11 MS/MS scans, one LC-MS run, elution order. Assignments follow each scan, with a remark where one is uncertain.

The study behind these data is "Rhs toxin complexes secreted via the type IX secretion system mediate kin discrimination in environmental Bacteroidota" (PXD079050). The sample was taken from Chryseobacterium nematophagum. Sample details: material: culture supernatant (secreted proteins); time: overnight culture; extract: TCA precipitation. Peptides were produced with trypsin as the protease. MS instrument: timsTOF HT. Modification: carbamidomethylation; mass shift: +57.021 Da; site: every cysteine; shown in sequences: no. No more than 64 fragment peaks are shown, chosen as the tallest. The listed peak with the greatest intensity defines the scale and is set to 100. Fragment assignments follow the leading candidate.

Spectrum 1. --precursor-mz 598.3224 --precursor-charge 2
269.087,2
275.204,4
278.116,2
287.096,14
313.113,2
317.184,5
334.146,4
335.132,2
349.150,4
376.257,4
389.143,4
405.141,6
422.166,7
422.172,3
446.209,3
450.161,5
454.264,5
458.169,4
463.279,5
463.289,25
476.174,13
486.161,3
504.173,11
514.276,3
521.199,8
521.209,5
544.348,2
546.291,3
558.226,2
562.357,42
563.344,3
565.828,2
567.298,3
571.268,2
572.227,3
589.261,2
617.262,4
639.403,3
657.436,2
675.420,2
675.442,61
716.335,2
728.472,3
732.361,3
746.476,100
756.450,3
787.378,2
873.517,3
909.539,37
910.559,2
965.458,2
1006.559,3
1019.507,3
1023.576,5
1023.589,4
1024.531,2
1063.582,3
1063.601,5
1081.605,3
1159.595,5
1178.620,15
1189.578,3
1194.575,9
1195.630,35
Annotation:
mz,ion
269.087,b3-H2O
275.204,y2
278.116,int(NY)
287.096,b3
317.184,int(STK)
335.132,int(GNY)
349.150,int(NYA)
376.257,y3
422.166,a4
450.161,b4
463.289,y4
504.173,b5-NH3
521.199,b5
544.348,y5-H2O
562.357,y5
617.262,b6-NH3
657.436,y6-H2O
675.442,y6
716.335,b7-NH3
728.472,y7-H2O
746.476,y7
909.539,y8
1006.559,y9-NH3
1023.589,y9
1063.582,y10-NH3
1195.630,precursor
Peptide: N(+0.98)GNYALVSTKK
Confidence in the match: strong
Runners-up: NGN(+0.98)YALVSTKK - very weak
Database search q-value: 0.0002 | Organism: Chryseobacterium nematophagum | Observed mass: 1194.630 Da

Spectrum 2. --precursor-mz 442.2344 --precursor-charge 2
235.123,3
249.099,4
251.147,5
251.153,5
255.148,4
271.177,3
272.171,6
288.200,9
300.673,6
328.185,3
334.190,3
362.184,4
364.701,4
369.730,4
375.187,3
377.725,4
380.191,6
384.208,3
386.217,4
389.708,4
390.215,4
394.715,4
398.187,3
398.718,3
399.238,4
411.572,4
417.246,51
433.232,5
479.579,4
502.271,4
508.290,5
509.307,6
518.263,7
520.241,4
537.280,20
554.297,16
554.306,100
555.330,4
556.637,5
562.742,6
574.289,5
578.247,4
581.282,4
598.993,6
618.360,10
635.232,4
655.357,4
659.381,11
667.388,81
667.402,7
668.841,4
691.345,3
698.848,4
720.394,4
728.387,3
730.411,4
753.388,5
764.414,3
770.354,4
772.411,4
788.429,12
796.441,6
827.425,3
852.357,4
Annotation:
mz,ion
271.177,y2-NH3
288.200,y2
362.184,int(EIH-H2O)
380.191,int(EIH)
389.708,y6-H2O^2
398.718,y6^2
399.238,y3-H2O
417.246,y3
433.232,precursor-H2O^2
537.280,y4-NH3
554.306,y4
578.247,b5-H2O
667.388,y5
691.345,b6-H2O
796.441,y6
Peptide: SEIHELR
Confidence in the match: very strong
Runners-up: none found
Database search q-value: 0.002 | Organism: Chryseobacterium nematophagum | Observed mass: 882.454 Da

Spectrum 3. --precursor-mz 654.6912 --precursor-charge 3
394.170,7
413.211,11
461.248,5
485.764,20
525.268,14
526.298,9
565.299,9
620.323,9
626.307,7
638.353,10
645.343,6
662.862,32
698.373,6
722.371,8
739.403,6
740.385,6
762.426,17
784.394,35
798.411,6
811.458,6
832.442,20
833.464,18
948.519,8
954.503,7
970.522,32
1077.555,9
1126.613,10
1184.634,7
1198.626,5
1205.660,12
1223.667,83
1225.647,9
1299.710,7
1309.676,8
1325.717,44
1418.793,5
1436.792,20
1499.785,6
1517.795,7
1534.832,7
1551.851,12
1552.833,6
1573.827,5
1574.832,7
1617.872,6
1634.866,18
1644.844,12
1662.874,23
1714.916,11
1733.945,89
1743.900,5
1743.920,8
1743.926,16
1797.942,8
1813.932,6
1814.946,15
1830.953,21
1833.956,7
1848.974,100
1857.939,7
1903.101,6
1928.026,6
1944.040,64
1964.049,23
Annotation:
mz,ion
413.211,y3
485.764,y8^2
525.268,b5
526.298,y4
565.299,b11^2
638.353,b6
645.343,y5-H2O
662.862,y12^2
722.371,b7-NH3
739.403,b7
762.426,y6
833.464,y7
970.522,y8
1126.613,y10
1205.660,y11-H2O
1223.667,y11
1299.710,b13
1534.832,y14-NH3
1551.851,y14
1634.866,y15
1733.945,y16
1797.942,b17-H2O
1830.953,y17-H2O
1848.974,y17
Peptide: LDVT(-18.01)NLTPGVHAVHIHEK
Confidence in the match: weak
Runners-up: LD(-18.01)VTNLTPGVHAVHIHEK - very weak
Organism: Chryseobacterium nematophagum | Observed mass: 1961.052 Da

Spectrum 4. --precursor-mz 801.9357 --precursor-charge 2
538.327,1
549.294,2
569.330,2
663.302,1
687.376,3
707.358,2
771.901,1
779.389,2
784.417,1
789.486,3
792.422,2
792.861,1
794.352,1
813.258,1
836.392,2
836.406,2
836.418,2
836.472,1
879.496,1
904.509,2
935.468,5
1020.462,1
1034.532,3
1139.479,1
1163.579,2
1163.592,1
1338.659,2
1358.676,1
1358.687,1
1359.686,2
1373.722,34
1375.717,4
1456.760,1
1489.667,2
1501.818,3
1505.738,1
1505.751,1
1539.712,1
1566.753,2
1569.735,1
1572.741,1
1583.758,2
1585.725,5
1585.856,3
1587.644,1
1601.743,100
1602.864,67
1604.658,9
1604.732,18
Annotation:
mz,ion
549.294,y5
569.330,b5
707.358,y7
836.406,y8
879.496,b8-NH3
935.468,y9
1034.532,y10
1163.579,y11
1373.722,y13
1456.760,b14
1501.818,y14
1602.864,precursor
Peptide: TKPLQ(+0.98)VVESASSEVK
Confidence in the match: very strong
Runners-up: none found
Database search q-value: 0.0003 | Organism: Chryseobacterium nematophagum | Observed mass: 1601.857 Da

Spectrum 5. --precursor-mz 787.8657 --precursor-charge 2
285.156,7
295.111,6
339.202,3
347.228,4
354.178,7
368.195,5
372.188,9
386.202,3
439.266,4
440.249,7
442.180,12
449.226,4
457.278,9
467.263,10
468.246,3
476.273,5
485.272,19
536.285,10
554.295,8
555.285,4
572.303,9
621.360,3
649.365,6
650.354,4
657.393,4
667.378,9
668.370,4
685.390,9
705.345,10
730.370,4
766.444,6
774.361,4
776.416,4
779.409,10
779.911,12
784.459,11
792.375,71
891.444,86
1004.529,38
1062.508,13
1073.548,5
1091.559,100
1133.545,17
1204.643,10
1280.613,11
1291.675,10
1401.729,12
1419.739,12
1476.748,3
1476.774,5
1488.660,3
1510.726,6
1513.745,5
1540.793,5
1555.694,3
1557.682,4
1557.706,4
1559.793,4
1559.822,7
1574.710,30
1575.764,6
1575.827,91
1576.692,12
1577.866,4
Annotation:
mz,ion
295.111,b2
442.180,b3
485.272,y5-H2O
705.345,y14-H2O^2
776.416,y8
891.444,y9
1062.508,y11
1133.545,y12
1280.613,y13
1574.710,precursor
Peptide: M(+15.99)FFANGN(+0.98)ATTDAIGK
Confidence in the match: very weak
Runners-up: M(+15.99)FFAN(+0.98)GNATTDAIGK - very weak
Observed mass: 1573.717 Da

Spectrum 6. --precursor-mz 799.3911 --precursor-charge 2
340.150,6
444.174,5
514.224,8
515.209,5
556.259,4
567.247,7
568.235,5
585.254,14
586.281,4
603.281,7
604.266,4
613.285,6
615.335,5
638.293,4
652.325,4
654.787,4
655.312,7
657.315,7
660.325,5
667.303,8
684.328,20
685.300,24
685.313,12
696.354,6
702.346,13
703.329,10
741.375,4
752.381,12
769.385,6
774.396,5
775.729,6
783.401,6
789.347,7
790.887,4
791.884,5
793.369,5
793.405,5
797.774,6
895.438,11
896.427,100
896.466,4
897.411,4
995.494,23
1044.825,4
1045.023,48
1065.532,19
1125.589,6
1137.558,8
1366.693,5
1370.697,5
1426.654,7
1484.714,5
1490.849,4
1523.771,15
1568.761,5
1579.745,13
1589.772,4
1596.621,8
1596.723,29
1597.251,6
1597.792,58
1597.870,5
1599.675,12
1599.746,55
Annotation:
mz,ion
444.174,b5-NH3
514.224,b6-H2O
515.209,b6-NH3
585.254,b7-H2O
603.281,b7
684.328,b8-H2O
685.313,b8-NH3
702.346,b8
896.427,y7
995.494,y8
1137.558,y10
Peptide: SNTGTAAVPSFQ(+0.98)NFR
Confidence in the match: weak
Runners-up: SNTGTAAVPSFQN(+0.98)FR - very weak
Observed mass: 1596.768 Da

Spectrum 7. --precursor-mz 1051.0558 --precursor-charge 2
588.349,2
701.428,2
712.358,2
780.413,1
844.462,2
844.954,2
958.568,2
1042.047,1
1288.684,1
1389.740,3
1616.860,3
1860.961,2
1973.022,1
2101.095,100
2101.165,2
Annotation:
mz,ion
588.349,y5
701.428,y6
712.358,b9
780.413,y14^2
844.462,y16^2
958.568,y8
1042.047,precursor-H2O^2
1288.684,y11
1389.740,y12
1616.860,y15
1973.022,y19
2101.095,precursor
Peptide: GALGDAGGITTNDEKLAQTIR
Confidence in the match: strong
Runners-up: none found
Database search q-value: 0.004 | Organism: Chryseobacterium nematophagum | Observed mass: 2100.097 Da

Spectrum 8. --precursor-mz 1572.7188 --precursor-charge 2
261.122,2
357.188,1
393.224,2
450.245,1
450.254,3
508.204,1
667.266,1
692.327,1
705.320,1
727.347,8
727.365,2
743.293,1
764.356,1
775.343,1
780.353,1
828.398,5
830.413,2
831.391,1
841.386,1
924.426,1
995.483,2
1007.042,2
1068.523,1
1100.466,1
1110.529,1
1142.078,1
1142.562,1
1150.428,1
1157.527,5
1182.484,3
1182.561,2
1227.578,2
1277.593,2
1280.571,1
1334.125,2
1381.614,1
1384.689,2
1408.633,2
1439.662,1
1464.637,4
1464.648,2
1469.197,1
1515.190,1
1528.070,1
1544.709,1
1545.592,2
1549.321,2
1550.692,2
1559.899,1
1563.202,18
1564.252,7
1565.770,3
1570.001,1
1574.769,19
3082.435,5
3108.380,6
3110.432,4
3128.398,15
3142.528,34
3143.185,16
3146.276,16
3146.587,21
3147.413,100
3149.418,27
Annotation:
mz,ion
393.224,y3
450.245,y4
692.327,b6
727.347,y6
780.353,y15-H2O^2
828.398,y7
1157.527,y11
1381.614,b12
1464.648,y14
1563.202,precursor-H2O^2
Peptide: AEYNTLM(+15.99)NNNSLGQIGSYGSNATNYGFAR picked at isotope +1
Confidence in the match: moderate
Runners-up: AEYNTLM(+15.99)NNN(+0.98)SLGQIGSYGSNATNYGFAR - very weak; AEYNTLM(+15.99)N(+0.98)NNSLGQIGSYGSNATNYGFAR - very weak
Observed mass: 3143.423 Da (M+1 peak)

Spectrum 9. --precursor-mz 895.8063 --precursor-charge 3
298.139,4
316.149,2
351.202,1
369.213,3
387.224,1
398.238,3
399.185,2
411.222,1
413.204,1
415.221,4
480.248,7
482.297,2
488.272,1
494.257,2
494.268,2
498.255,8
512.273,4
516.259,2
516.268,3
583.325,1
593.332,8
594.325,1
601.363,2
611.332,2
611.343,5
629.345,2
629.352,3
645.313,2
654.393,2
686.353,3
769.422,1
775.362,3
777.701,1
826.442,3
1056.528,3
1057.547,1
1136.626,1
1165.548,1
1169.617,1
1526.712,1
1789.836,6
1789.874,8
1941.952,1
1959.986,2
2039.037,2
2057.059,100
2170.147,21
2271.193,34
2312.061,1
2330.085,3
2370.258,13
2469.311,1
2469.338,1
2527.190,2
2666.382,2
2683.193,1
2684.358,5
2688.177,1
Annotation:
mz,ion
298.139,b3-H2O
316.149,b3
387.224,a4
398.238,y4
415.221,b4
488.272,a5
498.255,b5-H2O
516.268,b5
611.343,b6-H2O
629.352,b6
654.393,y7
769.422,y8
826.442,y9
1056.528,y11
1169.617,y12
1959.986,y19
2039.037,y20-H2O
2057.059,y20
2170.147,y21
2271.193,y22
2370.258,y23
2469.311,y24
Peptide: ESVVTLPSGLQYEIITEGN(+0.98)GAKPGPK
Confidence in the match: strong
Runners-up: none found
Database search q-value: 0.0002 | Organism: Chryseobacterium nematophagum | Observed mass: 2684.397 Da

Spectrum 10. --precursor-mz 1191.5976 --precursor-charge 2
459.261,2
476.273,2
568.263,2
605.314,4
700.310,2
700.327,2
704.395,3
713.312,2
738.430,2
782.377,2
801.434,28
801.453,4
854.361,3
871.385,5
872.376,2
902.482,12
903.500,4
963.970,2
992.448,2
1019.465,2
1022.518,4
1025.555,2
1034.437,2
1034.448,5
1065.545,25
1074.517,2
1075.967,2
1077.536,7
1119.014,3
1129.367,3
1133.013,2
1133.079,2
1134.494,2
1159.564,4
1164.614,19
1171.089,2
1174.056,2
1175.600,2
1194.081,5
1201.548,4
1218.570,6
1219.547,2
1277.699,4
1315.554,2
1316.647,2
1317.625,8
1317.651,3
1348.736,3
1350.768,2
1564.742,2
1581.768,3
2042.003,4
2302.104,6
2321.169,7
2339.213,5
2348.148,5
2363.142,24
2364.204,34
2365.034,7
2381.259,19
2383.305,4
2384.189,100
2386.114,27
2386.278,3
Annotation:
mz,ion
476.273,y4
568.263,b5-NH3
605.314,y5
700.310,b6
801.434,y7
854.361,b8-NH3
871.385,b8
902.482,y8
963.970,y17^2
1034.437,b9
1065.545,y9
1077.536,y19^2
1164.614,y10
1201.548,b11-NH3
1218.570,b11
1277.699,y11
1317.625,b12
1348.736,y12
Peptide: IDINEN(+0.98)GNYALVYTPVEEISK
Confidence in the match: strong
Runners-up: IDIN(+0.98)ENGNYALVYTPVEEISK - very weak
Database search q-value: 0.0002 | Organism: Chryseobacterium nematophagum | Observed mass: 2381.181 Da

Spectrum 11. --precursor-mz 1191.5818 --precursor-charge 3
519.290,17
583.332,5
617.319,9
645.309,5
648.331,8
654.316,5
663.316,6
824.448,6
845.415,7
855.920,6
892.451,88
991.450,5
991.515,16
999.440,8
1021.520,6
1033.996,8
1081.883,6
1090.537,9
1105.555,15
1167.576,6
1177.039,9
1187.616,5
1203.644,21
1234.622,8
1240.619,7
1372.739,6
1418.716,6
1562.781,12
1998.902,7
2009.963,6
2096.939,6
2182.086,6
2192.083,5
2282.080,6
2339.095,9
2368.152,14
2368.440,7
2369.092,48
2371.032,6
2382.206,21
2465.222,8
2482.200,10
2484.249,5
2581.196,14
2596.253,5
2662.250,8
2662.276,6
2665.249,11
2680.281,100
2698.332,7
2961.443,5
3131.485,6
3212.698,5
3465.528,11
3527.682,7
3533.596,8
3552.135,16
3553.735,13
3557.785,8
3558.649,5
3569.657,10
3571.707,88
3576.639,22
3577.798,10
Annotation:
mz,ion
519.290,y5
617.319,y11^2
645.309,b6-H2O
648.331,y6
663.316,b6
845.415,b8-H2O
892.451,y8
991.515,y9
1033.996,y18^2
1090.537,b10
1105.555,y10
1203.644,b11
1418.716,b13
1562.781,y14
2009.963,b18
2192.083,b20-H2O
2282.080,y20
2339.095,b21
2369.092,y21
2482.200,y22
2581.196,b23
2662.276,b24-H2O
2680.281,b24
Peptide: QNTVGYSLNLISQSNDQFSLEQNVPFEGSTVR picked at isotope +1
Confidence in the match: strong
Runners-up: none found
Observed mass: 3571.724 Da (M+1 peak)